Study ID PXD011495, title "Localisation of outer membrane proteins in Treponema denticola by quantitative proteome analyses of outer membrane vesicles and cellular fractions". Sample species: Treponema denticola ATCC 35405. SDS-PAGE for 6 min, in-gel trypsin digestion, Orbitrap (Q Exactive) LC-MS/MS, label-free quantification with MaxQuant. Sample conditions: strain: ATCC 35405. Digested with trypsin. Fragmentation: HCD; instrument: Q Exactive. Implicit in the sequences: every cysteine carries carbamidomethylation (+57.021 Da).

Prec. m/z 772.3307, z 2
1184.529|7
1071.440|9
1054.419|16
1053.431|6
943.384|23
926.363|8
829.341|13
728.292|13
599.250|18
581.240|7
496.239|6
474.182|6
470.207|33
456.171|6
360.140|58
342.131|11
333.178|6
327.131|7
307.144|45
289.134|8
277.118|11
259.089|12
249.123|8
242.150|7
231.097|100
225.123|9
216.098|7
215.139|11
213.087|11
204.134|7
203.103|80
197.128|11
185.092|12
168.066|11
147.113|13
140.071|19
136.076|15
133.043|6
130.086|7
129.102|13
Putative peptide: TEELQNTEEYCK
Match confidence: very high
Modified residues: only the fixed ones | Elemental formula: C63H98N16O27S | Error: -2.6 ppm | Cleavages seen: 10 of 11 | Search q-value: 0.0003 | Observed mass: 1542.647 Da
What each peak is:
129.102  y1-H2O
130.086  y1-NH3
133.043  imm(C(cam))
136.076  imm(Y)
147.113  y1
203.103  a2
213.087  b2-H2O
216.098  internal-NT
231.097  b2
242.150  internal-LQ
289.134  y2-H2O
307.144  y2
342.131  b3-H2O
360.140  b3
470.207  y3
474.182  internal-NTEE
581.240  y4-H2O
599.250  y4
728.292  y5
829.341  y6
926.363  y7-NH3
943.384  y7
1053.431  y8-H2O
1054.419  y8-NH3
1071.440  y8
1184.529  y9